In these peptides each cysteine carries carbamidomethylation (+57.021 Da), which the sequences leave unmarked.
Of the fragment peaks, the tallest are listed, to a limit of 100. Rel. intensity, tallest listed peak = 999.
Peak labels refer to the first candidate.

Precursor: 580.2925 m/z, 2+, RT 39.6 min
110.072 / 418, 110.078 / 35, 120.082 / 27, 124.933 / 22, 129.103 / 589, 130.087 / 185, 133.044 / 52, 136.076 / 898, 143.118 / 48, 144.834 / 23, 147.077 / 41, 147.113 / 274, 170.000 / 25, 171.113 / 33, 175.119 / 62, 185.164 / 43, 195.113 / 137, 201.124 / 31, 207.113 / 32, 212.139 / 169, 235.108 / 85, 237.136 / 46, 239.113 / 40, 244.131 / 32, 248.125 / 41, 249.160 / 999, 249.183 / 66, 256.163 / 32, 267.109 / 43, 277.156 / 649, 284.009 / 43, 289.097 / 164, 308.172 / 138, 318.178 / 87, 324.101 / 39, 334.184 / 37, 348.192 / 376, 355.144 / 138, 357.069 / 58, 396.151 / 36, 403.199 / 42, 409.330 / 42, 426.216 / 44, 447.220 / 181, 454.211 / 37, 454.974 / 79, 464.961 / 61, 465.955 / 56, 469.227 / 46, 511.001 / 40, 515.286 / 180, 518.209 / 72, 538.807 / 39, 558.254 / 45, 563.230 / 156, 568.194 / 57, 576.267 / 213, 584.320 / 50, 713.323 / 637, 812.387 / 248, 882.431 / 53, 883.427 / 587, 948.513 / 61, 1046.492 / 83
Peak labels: 249.16 = a2; 136.08 = Y immonium; 277.16 = b2; 713.32 = y6; 129.10 = y1-H2O; 883.43 = y8; 110.07 = H immonium; 348.19 = b3; 147.11 = y1; 812.39 = y7; 576.27 = y5; 130.09 = y1-NH3; 447.22 = y4; 308.17 = internal AVH; 318.18 = y3; 235.11 = internal YA; 1046.49 = y9; 584.32 = b5; 143.12 = internal AV-CO; 237.14 = internal VH; 558.25 = y5-H2O; 267.11 = internal HQ[Deamidated]; 239.11 = internal HQ[Deamidated]-CO; 396.15 = internal HQ[Deamidated]E; 171.11 = internal AV; 244.13 = y2-NH3; 207.11 = internal YA-CO
Proposed sequence: LYAVHQ[Deamidated]EGNK
Posterior probability: 99%
Molecular formula: C51H78N14O17 | Calculated monoisotopic mass: 1158.5669 Da | Explained intensity: 75% | From protein: T-complex protein 1 subunit theta (CCT8, P50990) | Residues: 467-476

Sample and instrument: Species sampled: Homo sapiens. Sample details: strain: HEK293T; material: cells; method: Q Exactive, data-dependent MS/MS. Peptides were produced with trypsin as the protease. Peptides were fragmented with HCD.